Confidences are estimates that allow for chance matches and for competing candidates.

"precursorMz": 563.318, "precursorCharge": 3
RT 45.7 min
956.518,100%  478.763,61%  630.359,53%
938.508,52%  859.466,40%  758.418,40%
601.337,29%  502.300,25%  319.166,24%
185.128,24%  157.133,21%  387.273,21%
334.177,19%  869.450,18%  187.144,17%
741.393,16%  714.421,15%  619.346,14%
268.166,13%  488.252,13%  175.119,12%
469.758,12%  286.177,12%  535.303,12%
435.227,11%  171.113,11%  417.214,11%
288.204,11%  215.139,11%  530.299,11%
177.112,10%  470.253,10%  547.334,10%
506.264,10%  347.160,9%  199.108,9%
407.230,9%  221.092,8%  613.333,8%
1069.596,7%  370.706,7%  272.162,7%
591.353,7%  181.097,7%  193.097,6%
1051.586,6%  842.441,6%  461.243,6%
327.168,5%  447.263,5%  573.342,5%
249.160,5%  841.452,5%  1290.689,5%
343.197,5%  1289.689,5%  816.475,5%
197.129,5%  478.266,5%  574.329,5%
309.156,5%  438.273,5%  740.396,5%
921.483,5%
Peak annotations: {"y1 +R": 175.119, "y2 +L": 288.204, "y3 +V": 387.273, "y4 +D": 502.300, "y5 +Q": 630.359, "y6 +Q": 758.418, "y7 +T": 859.466, "y8 +P": 956.518, "y8^2": 478.763, "y9 +L": 1069.596, "y9^2": 535.303, "y11 +GY": 1289.689, "b2 +IA": 185.128, "b3 +T": 286.177, "b6 +LGY": 619.346, "y5-17": 613.333, "y6-17": 741.393, "y6-18^2": 370.706, "y7-18": 841.452, "y7-17": 842.441, "y8-18": 938.508, "y8-18^2": 469.758, "y8-17^2": 470.253, "y9-18": 1051.586, "b3-18": 268.166, "b5-18": 438.273, "b6-18": 601.337, "b7-18": 714.421, "a2": 157.133, "a6": 591.353, "internal LG": 171.113, "internal PT-18": 181.097, "internal TL-28": 187.144, "internal GY-28": 193.097, "internal TL-18": 197.129, "internal PT": 199.108, "internal TL": 215.139, "internal GY": 221.092, "internal TLG": 272.162, "internal PTQ-18": 309.156, "internal PTQ": 327.168, "internal LGY": 334.177, "internal ATLG": 343.197, "internal TLGY": 435.227, "internal LGYL": 447.263, "y11+i": 1290.689}
Candidates, best first:
- IATLGYLPTQQDVLR: 99%
PTMs: none | Calculated mass: 1686.9305 Da | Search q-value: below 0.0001 | Source protein: Guanine nucleotide-binding protein subunit alpha-11 (GNA11, P29992) | Residues: 167-181 | Observed mass: 1686.932 Da | Order not shown by the fragments: I1-A2, G5-Y6

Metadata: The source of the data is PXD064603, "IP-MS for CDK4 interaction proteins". Species sampled: Homo sapiens. Flag immunoprecipitation-mass spectrometry was used to find proteins that interact with CDK4, seeking deubiquitinases that control CDK4 stability. HEK-293T cells were transfected with Flag-tagged CDK4 or an empty Flag vector and the anti-Flag pull-downs were compared. Sample details: strain: HEK-293T; material: cells; genotype: Flag-CDK4 overexpression; treatment: anti-Flag immunoprecipitation; time: 48 h after transfection; extract: Flag M2-agarose pull-down, SDS-PAGE. Digestion was done with trypsin. Fragment spectra were generated by HCD and measured on Orbitrap Fusion Lumos.